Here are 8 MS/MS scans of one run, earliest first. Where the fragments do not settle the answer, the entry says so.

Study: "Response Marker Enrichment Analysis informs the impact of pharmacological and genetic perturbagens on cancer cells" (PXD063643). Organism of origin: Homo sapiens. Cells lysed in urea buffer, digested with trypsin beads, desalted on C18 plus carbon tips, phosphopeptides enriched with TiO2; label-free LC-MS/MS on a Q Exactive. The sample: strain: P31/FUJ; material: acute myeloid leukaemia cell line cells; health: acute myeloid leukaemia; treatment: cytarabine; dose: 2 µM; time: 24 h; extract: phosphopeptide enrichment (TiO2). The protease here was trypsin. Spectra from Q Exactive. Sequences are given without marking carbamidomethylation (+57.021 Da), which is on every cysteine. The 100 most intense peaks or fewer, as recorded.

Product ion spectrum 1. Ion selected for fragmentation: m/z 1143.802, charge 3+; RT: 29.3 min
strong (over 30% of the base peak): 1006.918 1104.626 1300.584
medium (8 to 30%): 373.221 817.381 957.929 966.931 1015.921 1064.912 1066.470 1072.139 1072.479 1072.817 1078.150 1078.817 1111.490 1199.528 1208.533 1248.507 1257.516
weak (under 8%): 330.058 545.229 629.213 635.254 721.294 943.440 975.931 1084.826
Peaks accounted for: 373.221 [y3 +PTR] | 1064.912 [y20 2+] | 545.229 [b5] | 817.381 [b8 +SGK] | 1300.584 [b13] | 1015.921 [y20-H3PO4 2+] | 1257.516 [y25-H3PO4 2+]
Suggested sequence: WSAEASGKPSPSDPGSGTATMMNSSS[+79.9663]RGSS[+79.9663]PTR selected as M+1 [doubtful]; alternatively WSAEASGKPSPSDPGS[+79.9663]GTATMMNSSSRGSS[+79.9663]PTR selected as M+1 [doubtful]; alternatively WSAEASGKPSPSDPGSGTATMMNSS[+79.9663]SRGSS[+79.9663]PTR selected as M+1 [doubtful]; alternatively WSAEASGKPSPSDPGSGTATMMNS[+79.9663]SSRGSS[+79.9663]PTR selected as M+1 [doubtful]
The site of the modification is ambiguous.

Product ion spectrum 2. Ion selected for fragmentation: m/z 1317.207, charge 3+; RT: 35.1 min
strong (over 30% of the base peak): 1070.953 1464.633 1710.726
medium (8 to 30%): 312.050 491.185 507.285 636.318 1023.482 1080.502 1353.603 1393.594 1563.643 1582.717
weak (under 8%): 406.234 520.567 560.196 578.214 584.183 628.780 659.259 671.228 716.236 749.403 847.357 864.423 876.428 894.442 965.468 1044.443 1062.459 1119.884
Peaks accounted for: 636.318 [y6] | 749.403 [y7 +L] | 864.423 [y8 +D] | 965.468 [y9 +T] | 1080.502 [y10 +D] | 894.442 [b8] | 1023.482 [b9 +E] | 1353.603 [b12 +SQD] | 1710.726 [b15 +NDQ] | 1393.594 [y13-H3PO4] | 1464.633 [y14-H3PO4] | 1070.953 [y20-H3PO4 2+] | 876.428 [b8-H2O] | 847.357 [b15-NH3 2+]
Suggested sequence: TINNQHSVESQDNDQPDYDSVAS[+79.9663]DEDTDLETTASK selected as M+1 [fairly confident]

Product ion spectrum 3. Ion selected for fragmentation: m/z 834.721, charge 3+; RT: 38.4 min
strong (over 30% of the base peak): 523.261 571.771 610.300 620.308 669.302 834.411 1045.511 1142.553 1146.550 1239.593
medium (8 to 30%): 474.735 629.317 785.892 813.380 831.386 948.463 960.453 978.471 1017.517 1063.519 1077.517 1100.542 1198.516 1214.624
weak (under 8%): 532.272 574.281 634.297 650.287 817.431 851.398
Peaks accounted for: 610.300 [y5] | 669.302 [y12 2+] | 831.386 [b8] | 978.471 [b9 +F] | 1077.517 [b10 +V] | 851.398 [y8-H3PO4] | 948.463 [y9-H3PO4] | 474.735 [y9-H3PO4 2+] | 1045.511 [y10-H3PO4] | 523.261 [y10-H3PO4 2+] | 1142.553 [y11-H3PO4] | 1239.593 [y12-H3PO4] | 620.308 [y12-H3PO4 2+] | 813.380 [b8-H2O] | 960.453 [b9-H2O] | 1146.550 [b11-H2O]
Suggested sequence: IPM[+15.9949]TPTSSFVSPPPPTAS[+79.9663]PHSNR selected as M+1 [leaning]; alternatively IPM[+15.9949]TPTSSFVSPPPPT[+79.9663]ASPHSNR selected as M+1 [doubtful]
The site of the modification is ambiguous.

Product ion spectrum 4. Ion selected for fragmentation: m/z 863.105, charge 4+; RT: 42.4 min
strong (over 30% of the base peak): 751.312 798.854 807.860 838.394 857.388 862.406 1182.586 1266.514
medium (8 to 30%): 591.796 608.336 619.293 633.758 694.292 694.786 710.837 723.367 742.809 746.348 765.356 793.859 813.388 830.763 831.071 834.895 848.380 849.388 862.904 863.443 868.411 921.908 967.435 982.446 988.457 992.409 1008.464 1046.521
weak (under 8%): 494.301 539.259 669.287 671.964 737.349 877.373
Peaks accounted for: 494.301 [y4] | 608.336 [y5 +N] | 723.367 [y6 +D] | 838.394 [y7 +D] | 967.435 [y8 +E] | 539.259 [b5] | 868.411 [b8 +SLE] | 694.292 [b12 2+] | 751.312 [b13 2+ +N] | 807.860 [b14 2+ +L] | 857.388 [b15 2+ +V] | 921.908 [b16 2+ +E] | 671.964 [b18 3+ +NG] | 1266.514 [y11-H3PO4] | 633.758 [y11-H3PO4 2+] | 742.809 [b13-NH3 2+] | 798.854 [b14-H2O 2+] | 848.380 [b15-H2O 2+]
Suggested sequence: SKEGHSLEM[+15.9949]ENENLVENGADS[+79.9663]DEDDNSFLK selected as M+1 [tentative]; alternatively SKEGHSLEM[+15.9949]ENENLVEN[+0.9840]GADS[+79.9663]DEDDNSFLK [doubtful]
The 1 Da shift has two readings: isotope or deamidation.

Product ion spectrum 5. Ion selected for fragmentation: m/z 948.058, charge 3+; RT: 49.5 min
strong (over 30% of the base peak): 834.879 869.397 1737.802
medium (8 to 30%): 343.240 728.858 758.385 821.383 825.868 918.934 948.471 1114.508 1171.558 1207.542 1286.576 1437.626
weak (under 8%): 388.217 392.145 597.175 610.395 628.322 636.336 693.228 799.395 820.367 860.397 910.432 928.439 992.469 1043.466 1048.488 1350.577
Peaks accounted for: 388.217 [y4] | 636.336 [y6 +TF] | 799.395 [y7 +Y] | 928.439 [y8 +E] | 1043.466 [y9 +D] | 1171.558 [y10 +K] | 1286.576 [y11 +D] | 728.858 [y13 2+ +GL] | 910.432 [y8-H2O] | 1737.802 [y16-H3PO4] | 869.397 [y16-H3PO4 2+] | 918.934 [y17-H3PO4 2+] | 992.469 [y18-H3PO4 2+] | 1114.508 [y20-H3PO4 2+] | 1207.542 [y22-H3PO4 2+] | 392.145 [int. DEF]
Suggested sequence: TNDGEDEFVPS[+79.9663]DGLDKDEYTFSPGK [confident]

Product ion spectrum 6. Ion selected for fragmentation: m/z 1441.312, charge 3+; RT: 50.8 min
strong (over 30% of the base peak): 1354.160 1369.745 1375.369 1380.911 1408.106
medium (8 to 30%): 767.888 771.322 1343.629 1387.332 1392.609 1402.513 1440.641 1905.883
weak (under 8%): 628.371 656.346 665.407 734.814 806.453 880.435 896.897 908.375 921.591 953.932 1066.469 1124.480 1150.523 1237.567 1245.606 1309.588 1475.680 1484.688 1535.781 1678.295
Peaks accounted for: 771.322 [b7] | 908.375 [b8 +H] | 1150.523 [b10 +LE] | 1237.567 [b11 +S] | 734.814 [b13 2+ +AC] | 896.897 [b16 2+ +PLN] | 1905.883 [b17 +L] | 665.407 [y6-H3PO4] | 1475.680 [b27-NH3 2+] | 1440.641 [prec 3+]
Suggested sequence: DREGPTDHLESACPLNLPLQNNHTAADM[+15.9949]YLS[+79.9663]PVRS[+79.9663]PK selected as M+2 [tentative]; alternatively DREGPTDHLESACPLNLPLQNNHTAADM[+15.9949]Y[+79.9663]LSPVRS[+79.9663]PK selected as M+2 [doubtful]; alternatively DREGPTDHLESACPLNLPLQNNHT[+79.9663]AADM[+15.9949]YLSPVRS[+79.9663]PK selected as M+2 [doubtful]
The site of the modification is ambiguous.

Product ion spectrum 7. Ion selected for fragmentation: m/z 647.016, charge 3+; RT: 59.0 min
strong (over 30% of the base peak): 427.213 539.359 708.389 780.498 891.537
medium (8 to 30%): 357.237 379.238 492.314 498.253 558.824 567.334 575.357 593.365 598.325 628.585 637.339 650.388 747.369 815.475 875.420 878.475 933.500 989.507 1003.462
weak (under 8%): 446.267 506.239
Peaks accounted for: 637.339 [y5] | 878.475 [y7 +LQ] | 379.238 [b4] | 492.314 [b5 +I] | 593.365 [b6 +T] | 708.389 [b7 +D] | 933.500 [b9 +PQ] | 506.239 [y4-H2O] | 539.359 [y5-H3PO4] | 747.369 [y6-H2O] | 780.498 [y7-H3PO4] | 989.507 [y8-NH3] | 567.334 [y10-H3PO4 2+] | 575.357 [b6-H2O]
Suggested sequence: PLAPITDPQQLQLS[+79.9663]PLK [fairly confident]

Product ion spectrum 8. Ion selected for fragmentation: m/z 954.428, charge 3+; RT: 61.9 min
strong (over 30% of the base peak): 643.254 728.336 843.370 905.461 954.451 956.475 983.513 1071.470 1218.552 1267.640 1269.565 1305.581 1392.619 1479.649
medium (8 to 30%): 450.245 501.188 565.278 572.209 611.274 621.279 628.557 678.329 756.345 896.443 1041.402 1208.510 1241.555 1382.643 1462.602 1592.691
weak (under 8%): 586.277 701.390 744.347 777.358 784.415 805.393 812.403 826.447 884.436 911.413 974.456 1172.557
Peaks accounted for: 450.245 [y3 +FQR] | 565.278 [y4 +D] | 728.336 [y5 +Y] | 843.370 [y6 +D] | 1071.470 [y8 +DL] | 1218.552 [y9 +F] | 1305.581 [y10 +S] | 1392.619 [y11 +S] | 1479.649 [y12 +S] | 611.274 [b6] | 1269.565 [b12] | 1382.643 [b13 +L] | 1462.602 [y12-NH3] | 777.358 [b8-H3PO4] | 1041.402 [b10-H2O] | 1241.555 [a12]
Suggested sequence: GSVTEHPS[+79.9663]PSPLLSSSFDLDYDFQR [leaning]; alternatively GSVTEHPSPS[+79.9663]PLLSSSFDLDYDFQR [doubtful]; alternatively GS[+79.9663]VTEHPSPSPLLSSSFDLDYDFQR [doubtful]
The site of the modification is ambiguous.